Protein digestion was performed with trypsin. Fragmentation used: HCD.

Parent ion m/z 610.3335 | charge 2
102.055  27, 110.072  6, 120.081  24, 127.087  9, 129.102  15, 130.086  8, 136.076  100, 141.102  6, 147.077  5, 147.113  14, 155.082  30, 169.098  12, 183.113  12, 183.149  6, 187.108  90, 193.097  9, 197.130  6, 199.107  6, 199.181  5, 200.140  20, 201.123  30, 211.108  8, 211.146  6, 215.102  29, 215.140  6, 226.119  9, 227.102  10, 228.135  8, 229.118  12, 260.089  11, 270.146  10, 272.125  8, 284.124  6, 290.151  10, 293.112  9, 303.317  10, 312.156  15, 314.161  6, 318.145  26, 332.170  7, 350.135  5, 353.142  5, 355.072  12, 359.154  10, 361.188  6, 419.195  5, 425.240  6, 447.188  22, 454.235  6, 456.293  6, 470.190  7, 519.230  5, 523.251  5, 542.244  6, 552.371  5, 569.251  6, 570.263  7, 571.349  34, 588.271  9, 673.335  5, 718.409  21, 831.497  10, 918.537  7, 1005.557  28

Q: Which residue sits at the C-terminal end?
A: Lysine (K)

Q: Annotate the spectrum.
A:
y1+ 147.113
y5+ 571.349
y6+ 718.409
y7+ 831.497
y8+ 918.537
y9+ 1005.557
b2+ 215.102
y1-H2O+ 129.102
y1-NH3+ 130.086
b3-H2O+ 284.124
a2+ 187.108
int(PDV) 312.156
int(PDVL) 425.240
immonium F 120.081

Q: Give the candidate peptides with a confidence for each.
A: DVSSLFPDVLK
ID confidence: 99%